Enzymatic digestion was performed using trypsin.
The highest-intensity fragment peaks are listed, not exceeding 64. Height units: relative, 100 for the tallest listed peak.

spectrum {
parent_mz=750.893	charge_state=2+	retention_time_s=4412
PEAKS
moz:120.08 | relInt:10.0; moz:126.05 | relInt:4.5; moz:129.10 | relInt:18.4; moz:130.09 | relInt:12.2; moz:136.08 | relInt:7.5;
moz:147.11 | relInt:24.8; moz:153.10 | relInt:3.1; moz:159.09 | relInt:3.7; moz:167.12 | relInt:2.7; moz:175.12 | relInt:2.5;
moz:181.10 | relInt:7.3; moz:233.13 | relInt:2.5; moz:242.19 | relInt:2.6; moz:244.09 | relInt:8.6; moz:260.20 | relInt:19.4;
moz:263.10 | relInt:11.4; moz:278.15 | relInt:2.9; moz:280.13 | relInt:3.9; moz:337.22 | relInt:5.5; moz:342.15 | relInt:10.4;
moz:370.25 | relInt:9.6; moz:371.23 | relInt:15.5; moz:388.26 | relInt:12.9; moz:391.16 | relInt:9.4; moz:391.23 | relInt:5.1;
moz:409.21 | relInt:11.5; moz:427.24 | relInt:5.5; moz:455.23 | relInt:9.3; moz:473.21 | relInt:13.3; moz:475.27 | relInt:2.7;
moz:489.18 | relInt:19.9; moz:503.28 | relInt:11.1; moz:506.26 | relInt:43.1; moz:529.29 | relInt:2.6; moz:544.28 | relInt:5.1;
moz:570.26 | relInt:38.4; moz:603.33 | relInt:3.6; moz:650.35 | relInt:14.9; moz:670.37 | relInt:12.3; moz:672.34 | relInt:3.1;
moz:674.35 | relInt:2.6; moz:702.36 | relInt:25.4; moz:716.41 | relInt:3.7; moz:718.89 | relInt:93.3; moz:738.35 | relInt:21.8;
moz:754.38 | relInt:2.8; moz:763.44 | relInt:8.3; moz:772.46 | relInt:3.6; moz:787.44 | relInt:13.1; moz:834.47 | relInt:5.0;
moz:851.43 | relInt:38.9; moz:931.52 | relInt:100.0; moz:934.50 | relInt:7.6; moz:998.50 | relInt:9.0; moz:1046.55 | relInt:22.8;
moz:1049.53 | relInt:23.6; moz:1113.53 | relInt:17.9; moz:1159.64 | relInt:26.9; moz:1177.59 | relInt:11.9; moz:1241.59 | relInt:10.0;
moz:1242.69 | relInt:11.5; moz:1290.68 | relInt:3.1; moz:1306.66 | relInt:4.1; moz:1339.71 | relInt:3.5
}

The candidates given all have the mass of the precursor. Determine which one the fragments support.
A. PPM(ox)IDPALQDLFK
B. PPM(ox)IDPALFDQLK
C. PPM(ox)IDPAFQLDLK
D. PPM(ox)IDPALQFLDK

(B)

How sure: 99%
Peak assignments: 129.10 is y1-18 | 130.09 is y1-17 | 147.11 is y1 | 167.12 is a2 | 242.19 is y2-18 | 244.09 is internal-DQ | 260.20 is y2 | 263.10 is internal-FD | 278.15 is b3-64 | 342.15 is b3 | 370.25 is y3-18 | 371.23 is y3-17 | 388.26 is y3 | 391.16 is internal-FDQ | 391.23 is b4-64 | 427.24 is a4 | 455.23 is b4 | 473.21 is internal-PM(ox)ID | 503.28 is y4 | 506.26 is b5-64 | 544.28 is internal-PALFD | 570.26 is b5 | 650.35 is y5 | 670.37 is y12-64^2 | 672.34 is internal-PALFDQ | 674.35 is b7-64 | 702.36 is y12^2 | 718.89 is p-64^2 | 738.35 is b7 | 763.44 is y6 | 834.47 is y7 | 851.43 is b8 | 931.52 is y8 | 934.50 is b9-64 | 998.50 is b9 | 1046.55 is y9 | 1049.53 is b10-64 | 1113.53 is b10 | 1159.64 is y10 | 1177.59 is b11-64 | 1241.59 is b11 | 1290.68 is b12-64 | 1306.66 is y11